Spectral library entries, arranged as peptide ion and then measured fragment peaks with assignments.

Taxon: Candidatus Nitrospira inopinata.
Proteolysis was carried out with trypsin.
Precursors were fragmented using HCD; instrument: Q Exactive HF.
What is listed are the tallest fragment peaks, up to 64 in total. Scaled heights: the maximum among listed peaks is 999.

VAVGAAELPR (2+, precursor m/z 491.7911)
70.066; 130 = imm. P
72.082; 961 = imm. V
73.029; 149
86.097; 494 = imm. L/I
87.045; 298
89.060; 904
95.050; 43
97.065; 39
99.045; 71
102.056; 61 = imm. E
103.040; 133
111.045; 62
112.087; 64 = imm. R-NH3
113.060; 78
115.087; 46
116.071; 50
120.081; 67
123.081; 40
129.103; 325 = VG-CO internal
131.071; 61
133.086; 510
137.060; 48
143.118; 431 = a2
145.061; 48
155.070; 47
157.097; 176 = VG internal
158.093; 60 = y1-NH3
169.086; 40
171.113; 639 = b2
173.056; 65
175.119; 407 = y1
177.112; 121
183.150; 37
193.065; 52
201.160; 96
225.160; 67
228.135; 158 = AVG internal
230.078; 42
255.146; 112 = y2-NH3
257.161; 50
260.978; 108
262.119; 53
271.177; 55
272.172; 98 = y2
287.099; 71
299.172; 62 = AVGA internal
303.416; 60
385.257; 110 = y3
461.766; 120
470.279; 999
473.236; 37
482.777; 61
483.269; 184
499.299; 176
514.300; 127 = y4
581.354; 65
582.356; 143
585.337; 218 = y5
656.375; 187 = y6
713.395; 823 = y7
780.449; 50
809.433; 190
812.463; 303 = y8
883.502; 110 = y9
How sure: near certain, 99%

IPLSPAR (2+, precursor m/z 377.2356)
59.050; 20
60.368; 19
69.071; 44
70.066; 999 = imm. P
72.082; 82
77.018; 19
86.097; 716 = imm. L/I
87.045; 13
89.060; 94
95.050; 13
95.086; 16
97.065; 16
98.061; 21
112.087; 14 = imm. R-NH3
113.060; 28
115.087; 14
116.071; 25
117.012; 14
117.023; 29
120.081; 98
123.081; 27
126.055; 15
133.065; 16
133.086; 60
135.081; 26
137.096; 14
139.075; 19
142.991; 15
151.076; 16
173.129; 63 = LS-CO internal
175.112; 14
175.119; 111 = y1
177.112; 19
183.150; 707 = a2
201.124; 25 = LS internal
211.144; 362 = b2
214.701; 28
214.714; 31
233.985; 29
277.026; 21
285.149; 25
298.177; 84 = PLS internal
303.422; 32
311.688; 183 = y6-H2O++
313.144; 20
317.139; 16
317.210; 14
320.693; 977 = y6++
323.107; 19
326.183; 49 = y3-NH3
331.154; 23
331.174; 211
343.209; 200 = y3
359.185; 16
400.232; 14
412.231; 29 = y4-H2O
413.214; 20 = y4-NH3
430.242; 871 = y4
518.312; 14
525.317; 36 = y5-H2O
543.326; 578 = y5
552.297; 23
605.347; 18
640.378; 331 = y6
How sure: very likely, 95%

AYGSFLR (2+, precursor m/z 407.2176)
64.368; 25
64.370; 10
70.066; 54
72.082; 39
84.082; 23
86.097; 239 = imm. L/I
101.072; 11
110.072; 16
112.087; 11 = imm. R-NH3
116.071; 15
120.081; 94 = imm. F
123.081; 19
129.103; 28
130.086; 10
136.076; 999 = imm. Y
143.118; 20
147.044; 13
147.113; 13
156.113; 14
158.093; 24 = y1-NH3
171.113; 13
175.119; 153 = y1
185.165; 57
193.097; 14 = YG-CO internal
199.181; 13
207.113; 700 = a2
216.711; 11
221.092; 20 = YG internal
227.103; 21
227.175; 12
233.164; 11 = FL-CO internal
235.108; 87 = b2
261.161; 11 = FL internal
271.177; 51 = y2-NH3
274.119; 56 = b3-H2O
288.203; 29 = y2
292.129; 58 = b3
300.694; 14
340.187; 23
376.691; 16
418.245; 24 = y3-NH3
435.272; 42 = y3
486.304; 11
496.253; 20
522.305; 79 = y4
561.316; 43 = y5-H2O
562.298; 24 = y5-NH3
579.326; 710 = y5
599.377; 10
600.380; 31
700.343; 21
742.389; 51 = y6
How sure: near certain, 99%

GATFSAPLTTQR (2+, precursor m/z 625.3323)
87.045; 330
89.060; 999
95.050; 61
99.045; 59
101.072; 35 = a2
103.040; 86
111.045; 85
113.060; 88
117.091; 33
120.081; 182 = imm. F
127.087; 35
129.066; 35 = b2
129.103; 33
131.071; 71
133.086; 857
137.060; 67
151.097; 29
155.070; 79
157.086; 27
175.097; 48
175.119; 87 = y1
177.112; 206
178.054; 26
183.150; 33
184.108; 35
185.092; 54
195.123; 35
199.097; 33
201.160; 62
203.118; 29
210.026; 51
212.103; 149 = b3-H2O
217.097; 32
221.129; 123 = TF-CO internal
230.114; 227 = b3
231.113; 28 = TF-H2O internal
239.149; 45
243.124; 26
249.124; 53 = TF internal
269.125; 26
283.176; 39
288.135; 29
299.135; 29
318.145; 59 = TFS-H2O internal
327.202; 24
331.177; 111
335.135; 94
336.156; 25 = TFS internal
352.162; 71
358.209; 92 = y6++
359.172; 49 = b4-H2O
370.173; 52
389.183; 34
404.225; 30 = y3
446.204; 46 = b5-H2O
499.231; 30
505.274; 52 = y4
517.242; 50 = b6-H2O
618.358; 34 = y5
698.383; 52 = y6-NH3
715.411; 946 = y6
786.448; 284 = y7
873.480; 552 = y8
1020.549; 120 = y9
How sure: near certain, 99%

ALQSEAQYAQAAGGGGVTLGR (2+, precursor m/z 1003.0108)
155.070; 98
157.134; 114 = a2
175.119; 386 = y1
177.112; 278
178.054; 228
185.129; 143 = b2
198.087; 99 = QS-H2O internal
200.103; 92 = AQ internal
210.026; 235
215.000; 167
216.098; 83 = QS internal
232.141; 266 = y2
242.150; 102 = LQ internal
285.156; 111
288.119; 101 = SEA internal
303.414; 110
304.667; 92
313.188; 268 = b3
340.186; 92
345.140; 82 = QSE internal
345.225; 125 = y3
384.224; 103
398.167; 107
400.220; 124 = b4
416.178; 146 = QSEA internal
446.273; 240 = y4
511.251; 119 = b5-H2O
529.261; 124 = b5
542.271; 83
557.270; 134
578.774; 102
582.287; 94 = b6-H2O
600.298; 167 = b6
646.389; 172
659.383; 113 = y7
671.319; 92
690.271; 83
716.413; 143 = y8
728.358; 89 = b7
762.406; 102
773.427; 821 = y9
844.462; 717 = y10
891.425; 104 = b8
901.938; 94 = y19-H2O++
915.503; 758 = y11
959.530; 570
960.550; 257
962.460; 87 = b9
973.527; 95
982.041; 106
985.504; 978
995.043; 114
1026.535; 109 = y12-NH3
1033.517; 268
1043.562; 616 = y12
1113.532; 86
1114.599; 999 = y13
1241.603; 185
1277.662; 933 = y14
1388.690; 95 = y15-NH3
1405.720; 503 = y15
1476.756; 551 = y16
1605.795; 183 = y17
1692.837; 261 = y18
How sure: near certain, 99%